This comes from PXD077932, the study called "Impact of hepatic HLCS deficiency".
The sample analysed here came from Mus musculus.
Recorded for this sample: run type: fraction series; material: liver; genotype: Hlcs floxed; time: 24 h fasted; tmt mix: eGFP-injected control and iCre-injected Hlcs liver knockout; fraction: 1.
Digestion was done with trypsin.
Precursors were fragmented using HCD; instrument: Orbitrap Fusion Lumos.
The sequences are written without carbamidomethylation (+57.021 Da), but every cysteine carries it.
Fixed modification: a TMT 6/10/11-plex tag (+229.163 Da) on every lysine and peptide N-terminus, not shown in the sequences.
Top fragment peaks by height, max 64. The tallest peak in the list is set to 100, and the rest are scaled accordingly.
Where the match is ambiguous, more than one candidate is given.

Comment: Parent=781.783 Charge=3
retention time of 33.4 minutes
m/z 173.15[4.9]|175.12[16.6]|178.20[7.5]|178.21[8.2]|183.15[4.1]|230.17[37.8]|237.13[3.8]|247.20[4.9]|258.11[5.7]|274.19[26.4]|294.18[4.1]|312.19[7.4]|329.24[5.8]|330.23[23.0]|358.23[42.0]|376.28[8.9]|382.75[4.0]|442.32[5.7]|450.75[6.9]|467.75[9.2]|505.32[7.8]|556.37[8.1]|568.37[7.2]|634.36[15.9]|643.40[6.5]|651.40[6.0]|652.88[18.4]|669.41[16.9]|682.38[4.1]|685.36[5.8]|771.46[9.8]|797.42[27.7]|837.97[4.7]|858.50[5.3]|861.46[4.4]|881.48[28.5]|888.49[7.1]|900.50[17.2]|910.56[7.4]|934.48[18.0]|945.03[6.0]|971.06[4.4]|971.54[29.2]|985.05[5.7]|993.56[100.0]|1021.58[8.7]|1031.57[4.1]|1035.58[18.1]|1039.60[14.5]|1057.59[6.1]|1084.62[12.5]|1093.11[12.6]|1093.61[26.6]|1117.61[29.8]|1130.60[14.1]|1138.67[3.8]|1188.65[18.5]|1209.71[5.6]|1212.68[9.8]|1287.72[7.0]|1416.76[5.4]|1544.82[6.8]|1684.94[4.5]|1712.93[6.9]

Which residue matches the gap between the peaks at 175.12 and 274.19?
gap=99.07; residue=valine (V); residue mass=99.07

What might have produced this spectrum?
1) QPLTIQEVAPRPVGPQEVR	very high

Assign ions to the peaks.
175.12 y1; 230.17 cleaved tag; 258.11 int(QE); 274.19 y2; 294.18 int(PLT-18); 312.19 int(PLT); 330.23 a1; 358.23 b1; 568.37 b3; 651.40 b4-18; 652.88 y12^2; 669.41 b4; 682.38 int(PLTIQE); 685.36 y6; 771.46 b12-18^2; 837.97 y15^2; 858.50 b14^2; 881.48 y8; 888.49 y16^2; 910.56 b6; 945.03 y17^2; 971.06 b16^2; 985.05 y18-17^2; 993.56 y18^2; 1021.58 b7-18; 1035.58 b17^2; 1039.60 b7; 1117.61 y10-17; 1138.67 b8; 1188.65 y11-17; 1209.71 b9; 1287.72 y12-17; 1416.76 y13-17; 1544.82 y14-17
Likely co-fragmented peptide: VLNSQEALQPVHYEEK, 3+, precursor 781.43. Ions: 376.28 y1; 442.32 b2; 505.32 y2; 556.37 b3; 634.36 y3; 643.40 b4; 797.42 y4; 900.50 b6; 934.48 y5; 971.54 b7; 1084.62 b8; 1130.60 y7; 1212.68 b9